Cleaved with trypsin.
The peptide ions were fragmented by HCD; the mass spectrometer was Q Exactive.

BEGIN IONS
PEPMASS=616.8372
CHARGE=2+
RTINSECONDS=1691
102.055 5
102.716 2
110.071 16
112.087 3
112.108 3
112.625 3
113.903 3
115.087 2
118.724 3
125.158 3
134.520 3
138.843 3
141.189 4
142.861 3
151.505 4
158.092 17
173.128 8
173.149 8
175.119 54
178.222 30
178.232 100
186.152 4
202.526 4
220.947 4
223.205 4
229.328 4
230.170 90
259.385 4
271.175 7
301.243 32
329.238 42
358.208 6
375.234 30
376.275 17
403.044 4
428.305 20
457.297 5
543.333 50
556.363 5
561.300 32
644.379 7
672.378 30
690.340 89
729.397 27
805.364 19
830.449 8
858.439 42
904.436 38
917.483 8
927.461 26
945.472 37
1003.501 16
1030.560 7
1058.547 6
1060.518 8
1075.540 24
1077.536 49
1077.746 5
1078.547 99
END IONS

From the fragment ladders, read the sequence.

A precursor at m/z 616.8372 with charge 2+ means a neutral mass of 1231.660 Da.

Here is the y series, read from the C-terminus and starting from water plus a proton (19.018):
y1 175.119: +156.101 = R
y3 375.234: +200.115 = a gap (could be L/I + S, or T + V, in either order)
y(n) 561.300: +186.066 = a gap (could be W, or A + D, or E + G, in either order)
y(n) 690.340: +129.040 = E
y(n) 805.364: +115.024 = D
y(n) 904.436: +99.072 = V
Subtracting the last y ion from MH+: 328.23 = V with the terminal +229.16

Stepping through the b ions from the N-terminus, beginning from a proton (1.007):
b1 329.238: +328.231 = V with the terminal +229.16
b2 428.305: +99.067 = V
b3 543.333: +115.028 = D
b4 672.378: +129.045 = E
b5 729.397: +57.019 = G
b6 858.439: +129.042 = E
b7 945.472: +87.033 = S
b8 1058.547: +113.075 = L/I
From the last b ion to the whole peptide (MH+ - H2O): 156.11 = R

The match is (+229.16)-VVDEGESLR (calculated mass 1231.661 Da). These steps cannot tell L from I.

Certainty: 99%
Peak annotations:
175.12,y1
375.23,y3
561.30,y5
690.34,y6
805.36,y7
904.44,y8
329.24,b1
428.31,b2
543.33,b3
672.38,b4
729.40,b5
858.44,b6
945.47,b7
1058.55,b8
158.09,y1-17
271.18,y2-17
358.21,y3-17
927.46,b7-18
301.24,a1
644.38,a4
830.45,a6
1030.56,a8
102.06,imm(E)
112.09,imm(R-17)
230.17,whole tag